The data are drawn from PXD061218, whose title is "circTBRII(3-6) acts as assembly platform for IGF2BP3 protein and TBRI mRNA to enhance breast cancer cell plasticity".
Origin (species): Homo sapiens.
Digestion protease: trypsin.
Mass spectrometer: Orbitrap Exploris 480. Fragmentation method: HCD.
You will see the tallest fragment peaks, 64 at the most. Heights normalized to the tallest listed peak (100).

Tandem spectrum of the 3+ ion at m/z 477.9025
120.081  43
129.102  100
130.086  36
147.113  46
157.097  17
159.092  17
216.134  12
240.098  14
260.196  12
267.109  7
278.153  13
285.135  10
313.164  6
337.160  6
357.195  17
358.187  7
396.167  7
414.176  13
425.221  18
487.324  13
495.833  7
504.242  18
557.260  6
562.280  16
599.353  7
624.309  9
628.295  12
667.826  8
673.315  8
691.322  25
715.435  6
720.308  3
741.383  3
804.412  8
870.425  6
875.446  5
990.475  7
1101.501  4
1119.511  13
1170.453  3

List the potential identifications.
PSKEDAIEHFMK
Posterior probability: 99%

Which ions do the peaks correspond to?
120.081 immonium F, 129.102 y1-H2O, 130.086 y1-NH3, 147.113 y1, 157.097 b3²⁺, 216.134 internal SK, 267.109 internal EH, 278.153 y2, 285.135 internal HF, 337.160 y5-H2O²⁺, 396.167 internal EHF-H2O, 414.176 internal EHF, 425.221 y3, 504.242 b9²⁺, 557.260 b5, 562.280 y4, 624.309 y10²⁺, 628.295 b6, 667.826 y11²⁺, 673.315 y5-H2O, 691.322 y5, 741.383 b7, 804.412 y6, 870.425 b8, 875.446 y7, 990.475 y8, 1101.501 y9-H2O, 1119.511 y9

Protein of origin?
Poly [ADP-ribose] polymerase 1 (PARP1, P09874), residues 605 to 616.

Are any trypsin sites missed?
n = 1; after K3.

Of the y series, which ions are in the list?
y1, y2, y3, y4, y5, y6, y7, y8, y9, y10 and y11.